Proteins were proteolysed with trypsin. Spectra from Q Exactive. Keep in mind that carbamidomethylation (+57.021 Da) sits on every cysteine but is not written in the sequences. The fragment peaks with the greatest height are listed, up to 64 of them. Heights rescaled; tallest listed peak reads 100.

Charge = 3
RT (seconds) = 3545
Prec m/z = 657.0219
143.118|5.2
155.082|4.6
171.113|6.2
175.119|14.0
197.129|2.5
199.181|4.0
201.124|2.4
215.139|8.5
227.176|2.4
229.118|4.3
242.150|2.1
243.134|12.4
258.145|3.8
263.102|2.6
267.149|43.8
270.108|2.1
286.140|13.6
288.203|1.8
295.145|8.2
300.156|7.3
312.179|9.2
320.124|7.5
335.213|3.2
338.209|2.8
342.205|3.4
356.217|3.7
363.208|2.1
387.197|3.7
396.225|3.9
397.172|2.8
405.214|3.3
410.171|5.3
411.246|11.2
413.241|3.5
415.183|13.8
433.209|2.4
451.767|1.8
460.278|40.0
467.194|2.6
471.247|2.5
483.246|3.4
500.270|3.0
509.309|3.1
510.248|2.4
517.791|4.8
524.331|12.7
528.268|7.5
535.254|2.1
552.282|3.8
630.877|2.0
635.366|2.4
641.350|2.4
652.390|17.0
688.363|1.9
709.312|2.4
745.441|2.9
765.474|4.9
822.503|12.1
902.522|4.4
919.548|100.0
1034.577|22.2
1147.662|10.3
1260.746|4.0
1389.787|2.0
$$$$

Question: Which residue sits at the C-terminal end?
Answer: Arginine [R].

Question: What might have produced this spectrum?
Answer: FFDGLELLDPGLQIVHR
Certainty: almost certain, 99%

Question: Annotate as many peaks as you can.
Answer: 175.119: y1 +R, 312.179: y2 +H, 411.246: y3 +V, 524.331: y4 +I, 652.390: y5 +Q, 765.474: y6 +L, 822.503: y7 +G, 919.548: y8 +P, 460.278: y8²⁺, 1034.577: y9 +D, 517.791: y9²⁺, 1147.662: y10 +L, 1260.746: y11 +L, 630.877: y11²⁺, 1389.787: y12 +E, 295.145: b2 +FF, 410.171: b3 +D, 467.194: b4 +G, 635.366: y5-NH3, 902.522: y8-NH3, 451.767: y8-NH3²⁺, 267.149: a2, 143.118: int. GL-CO, 155.082: int. PG, 171.113: int. GL, 199.181: int. LL-CO, 201.124: int. LD-CO, 215.139: int. LE-CO, 227.176: int. LL, 229.118: int. LD, 242.150: int. LQ, 243.134: int. LE, 263.102: int. FD, 270.108: int. DPG, 286.140: int. DGL, 300.156: int. GLE, 320.124: int. FDG, 338.209: int. LEL-H2O, 342.205: int. LLD, 356.217: int. LEL, 396.225: int. PGLQ, 413.241: int. GLEL, 415.183: int. DGLE, 433.209: int. FDGL, 471.247: int. ELLD, 509.309: int. PGLQI

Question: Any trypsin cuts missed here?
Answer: No, none.

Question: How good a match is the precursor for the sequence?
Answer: Error -1.5 ppm vs. calculated m/z 657.0229.